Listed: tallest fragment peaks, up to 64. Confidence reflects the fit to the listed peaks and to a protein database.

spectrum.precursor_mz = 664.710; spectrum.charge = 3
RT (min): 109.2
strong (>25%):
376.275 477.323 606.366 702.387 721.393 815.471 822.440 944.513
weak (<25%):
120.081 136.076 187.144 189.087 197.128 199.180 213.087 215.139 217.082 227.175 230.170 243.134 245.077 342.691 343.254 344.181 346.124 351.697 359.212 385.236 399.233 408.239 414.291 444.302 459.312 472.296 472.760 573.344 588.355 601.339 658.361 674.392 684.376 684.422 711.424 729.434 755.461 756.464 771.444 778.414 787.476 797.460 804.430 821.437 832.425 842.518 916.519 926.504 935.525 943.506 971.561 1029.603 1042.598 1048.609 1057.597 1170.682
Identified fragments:
ion	m/z
b6	944.513
b4	702.387
y5	822.440
y2	477.323
b5	815.471
y1	376.275
y4	721.393
y3	606.366
b7	1057.597
b3	601.339
whole tag	230.170
b4-H2O	684.376
y3-H2O	588.355
y6	935.525
a6	916.519
b2	472.296
b5-H2O	797.460
b1	359.212
internal IE	243.134
y5-H2O	804.430
internal TL	215.139
internal TD	217.082
a5	787.476
internal TL-CO	187.144
a4	674.392
a7	1029.603
internal LL-CO	199.180
internal DE	245.077
internal TL-H2O	197.128
y2-H2O	459.312
internal TDE	346.124
b6-H2O	926.504
internal TD-CO	189.087
a3	573.344
b8	1170.682
a2	444.302
y7	1048.609
internal LL	227.175
internal IET	344.181
Ranking:
1) [TMT6plex]-EIETLELLTDETK[TMT6plex]: 0.99
Modifications: a TMT 6/10/11-plex tag on the N-terminus and a TMT 6/10/11-plex tag on K13; Theoretical neutral mass: 1991.1080 Da; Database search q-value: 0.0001; Source protein: Zyx102 protein (Zyx, Q9N675); Measured neutral mass: 1991.108 Da

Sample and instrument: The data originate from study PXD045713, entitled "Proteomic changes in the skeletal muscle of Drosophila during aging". Material from Drosophila melanogaster was analysed. Sample details: run type: fraction series; strain: w1118; material: thorax (skeletal muscle), male; mixed conditions: age 1 week and 8 weeks; fraction: 6. The digestion used trypsin. Acquisition details: instrument Orbitrap Fusion, fragmentation HCD.